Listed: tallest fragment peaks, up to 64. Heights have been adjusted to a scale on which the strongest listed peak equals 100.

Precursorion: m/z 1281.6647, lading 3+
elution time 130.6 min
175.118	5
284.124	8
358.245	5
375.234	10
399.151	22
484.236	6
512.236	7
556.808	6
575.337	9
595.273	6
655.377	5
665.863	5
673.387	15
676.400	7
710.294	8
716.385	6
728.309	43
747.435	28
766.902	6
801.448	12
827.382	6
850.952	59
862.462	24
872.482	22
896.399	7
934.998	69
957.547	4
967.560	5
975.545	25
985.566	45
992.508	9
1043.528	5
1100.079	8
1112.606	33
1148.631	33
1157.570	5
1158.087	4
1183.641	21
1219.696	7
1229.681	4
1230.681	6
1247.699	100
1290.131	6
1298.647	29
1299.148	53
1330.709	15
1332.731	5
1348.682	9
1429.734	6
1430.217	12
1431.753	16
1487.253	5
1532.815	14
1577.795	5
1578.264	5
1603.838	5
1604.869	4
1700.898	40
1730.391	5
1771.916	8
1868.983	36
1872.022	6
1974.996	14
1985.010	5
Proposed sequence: KGSITSVQAIYVPADDLTDPAPATTFAHLDATTVLSR
Certainty: confident, 99%
Modifications: none
Chemical formula: C170H272N44O57
Precursor mass error: -0.4 ppm
Explained intensity: 82%
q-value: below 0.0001
Protein match: ATP synthase F(1) complex subunit beta, mitochondrial (ATP5F1B, P06576)
Position in protein: 351-387
Organism: Homo sapiens
Annotated peaks: 1247.699 b12, 934.998 y18++, 850.952 y16++, 1299.148 y25++ 13C, 985.566 b10, 1700.898 y16, 1868.983 y18, 1112.606 y10, 1148.631 b11, 1298.647 y25++, 747.435 y7, 975.545 y9, 862.462 y8, 399.151 PADD internal, 872.482 b9, 1183.641 y11, 1431.753 y13, 673.387 b7, 1330.709 y12, 1974.996 b19, 1532.815 y14, 801.448 b8, 375.234 y3, 992.508 y19++, 284.124 PAD internal, 1771.916 y17, 512.236 PADDL internal, 676.400 y6, 1219.696 a12, 1230.681 b12-NH3, 716.385 y13++, 1290.131 y25-NH3++, 766.902 y14++, 556.808 y10++, 175.118 y1, 665.863 y12++, 1603.838 y15, 967.560 b10-H2O, 655.377 b7-H2O, 1229.681 b12-H2O

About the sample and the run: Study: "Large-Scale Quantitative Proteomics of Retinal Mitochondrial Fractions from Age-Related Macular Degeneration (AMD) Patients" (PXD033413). Source organism: Homo sapiens. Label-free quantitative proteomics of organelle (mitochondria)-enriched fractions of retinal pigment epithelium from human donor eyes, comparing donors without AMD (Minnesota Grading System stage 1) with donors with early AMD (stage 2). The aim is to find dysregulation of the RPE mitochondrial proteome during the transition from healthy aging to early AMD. Sample conditions: material: retinal pigment epithelium, organelle-enriched fraction; clinical group: early AMD (Minnesota Grading System stage 2). Digest: trypsin. Measurements were performed with Orbitrap Fusion Lumos as the instrument.